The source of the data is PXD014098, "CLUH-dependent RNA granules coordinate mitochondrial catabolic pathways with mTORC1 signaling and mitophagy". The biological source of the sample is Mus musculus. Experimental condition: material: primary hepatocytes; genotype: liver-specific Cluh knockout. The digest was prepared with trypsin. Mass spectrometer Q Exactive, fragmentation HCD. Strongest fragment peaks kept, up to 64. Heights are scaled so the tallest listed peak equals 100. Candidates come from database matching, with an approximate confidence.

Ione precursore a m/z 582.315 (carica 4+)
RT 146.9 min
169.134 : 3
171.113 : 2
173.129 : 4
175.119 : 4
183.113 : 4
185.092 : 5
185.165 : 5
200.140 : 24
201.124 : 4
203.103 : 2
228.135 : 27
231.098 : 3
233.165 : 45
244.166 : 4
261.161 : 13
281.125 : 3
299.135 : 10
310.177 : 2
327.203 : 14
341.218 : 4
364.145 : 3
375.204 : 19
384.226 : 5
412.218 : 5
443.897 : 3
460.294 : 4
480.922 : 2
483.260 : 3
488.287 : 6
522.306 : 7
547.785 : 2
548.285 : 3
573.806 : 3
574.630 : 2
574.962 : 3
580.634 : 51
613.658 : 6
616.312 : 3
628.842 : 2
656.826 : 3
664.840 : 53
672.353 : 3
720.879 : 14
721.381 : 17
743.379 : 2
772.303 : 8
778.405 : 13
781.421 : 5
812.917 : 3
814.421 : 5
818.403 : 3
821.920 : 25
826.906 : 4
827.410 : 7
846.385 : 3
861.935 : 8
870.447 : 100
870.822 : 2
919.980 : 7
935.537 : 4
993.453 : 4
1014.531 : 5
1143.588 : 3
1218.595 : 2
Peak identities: 175.12 -> y1 +R, 522.31 -> y4 +TVF, 483.26 -> y8²⁺, 547.79 -> y9²⁺ +E, 616.31 -> y10²⁺ +H, 664.84 -> y11²⁺ +P, 721.38 -> y12²⁺ +L, 778.41 -> y13²⁺ +N, 821.92 -> y14²⁺ +S, 548.29 -> y14³⁺, 870.45 -> y15²⁺ +P, 580.63 -> y15³⁺, 919.98 -> y16²⁺ +V, 613.66 -> y16³⁺, 261.16 -> b2 +FI, 375.20 -> b3 +N, 488.29 -> b4 +L, 812.92 -> y14-H2O²⁺, 861.94 -> y15-NH3²⁺, 233.17 -> a2, 460.29 -> a4, 173.13 -> internal TV-CO, 183.11 -> internal TV-H2O, 185.09 -> internal PS, 200.14 -> internal IN-CO, 201.12 -> internal TV, 228.14 -> internal IN, 281.13 -> internal PSN-H2O, 299.14 -> internal PSN, 327.20 -> internal NLV, 341.22 -> internal INL, 412.22 -> internal PSNL
Top hit: FINLVPSNLPHEATRDTVFR
Probability correct: 99%
Modified residues: none; Theoretical neutral mass: 2325.2230 Da; Share of listed intensity explained: 81%; Bonds covered: 13 of 19; From protein: Cytochrome P450 2E1 (Cyp2e1, Q05421); Position in protein: 360-379; Taxon: Mus musculus; Neutral mass: 2325.231 Da; Order taken from the database: F1-I2, A13-D16, T17-F19